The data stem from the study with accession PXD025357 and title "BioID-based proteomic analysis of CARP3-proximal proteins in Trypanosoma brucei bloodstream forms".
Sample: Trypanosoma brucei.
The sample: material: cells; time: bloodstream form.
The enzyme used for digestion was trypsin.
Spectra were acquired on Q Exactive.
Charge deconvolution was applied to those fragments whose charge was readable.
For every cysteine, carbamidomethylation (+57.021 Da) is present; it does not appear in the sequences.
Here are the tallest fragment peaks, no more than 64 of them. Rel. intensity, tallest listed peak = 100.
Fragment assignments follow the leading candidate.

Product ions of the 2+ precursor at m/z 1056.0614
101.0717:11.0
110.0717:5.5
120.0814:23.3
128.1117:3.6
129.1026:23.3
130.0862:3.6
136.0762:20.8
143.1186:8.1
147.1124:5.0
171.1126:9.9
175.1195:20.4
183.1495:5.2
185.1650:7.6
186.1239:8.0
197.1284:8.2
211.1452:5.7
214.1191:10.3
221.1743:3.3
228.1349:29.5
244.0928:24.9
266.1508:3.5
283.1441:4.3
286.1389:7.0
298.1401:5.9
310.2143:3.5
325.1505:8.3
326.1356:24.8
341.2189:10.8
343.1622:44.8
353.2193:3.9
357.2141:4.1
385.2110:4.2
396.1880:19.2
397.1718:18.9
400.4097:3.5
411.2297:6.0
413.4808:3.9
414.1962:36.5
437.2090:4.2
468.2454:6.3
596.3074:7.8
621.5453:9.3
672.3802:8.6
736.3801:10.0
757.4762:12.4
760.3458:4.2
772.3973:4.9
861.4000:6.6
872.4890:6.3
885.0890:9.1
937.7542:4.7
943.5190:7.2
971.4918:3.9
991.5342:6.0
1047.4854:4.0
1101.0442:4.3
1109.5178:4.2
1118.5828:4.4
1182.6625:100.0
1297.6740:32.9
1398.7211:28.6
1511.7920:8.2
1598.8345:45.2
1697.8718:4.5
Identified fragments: 175.1195 [y1 +R], 757.4762 [y6], 872.4890 [y7 +D], 943.5190 [y8 +A], 1182.6625 [y11 +PAA], 1297.6740 [y12 +D], 1398.7211 [y13 +T], 1511.7920 [y14 +L], 1598.8345 [y15 +S], 244.0928 [b2 +QD], 343.1622 [b3 +V], 414.1962 [b4 +A], 325.1505 [b3-H2O], 326.1356 [b3-NH3], 396.1880 [b4-H2O], 397.1718 [b4-NH3], 101.0717 [a1], 171.1126 [internal VA], 214.1191 [internal AAA], 286.1389 [internal DVA]
Best match: QDVAVSLTDPAAADAVLWLR
Est. probability: 99%
Modified residues: none | Calculated mass: 2110.1059 Da | Error: +1.1 ppm | Share of listed intensity explained: 60% | Bond coverage: 12 of 19 | Protein: Uncharacterized protein (Tb10.61.3130, Q388M0) | Protein's organism: Trypanosoma brucei | Measured neutral mass: 2110.108 Da | Residues whose order the peaks leave open: Q1-D2, P10-A12, A15-L19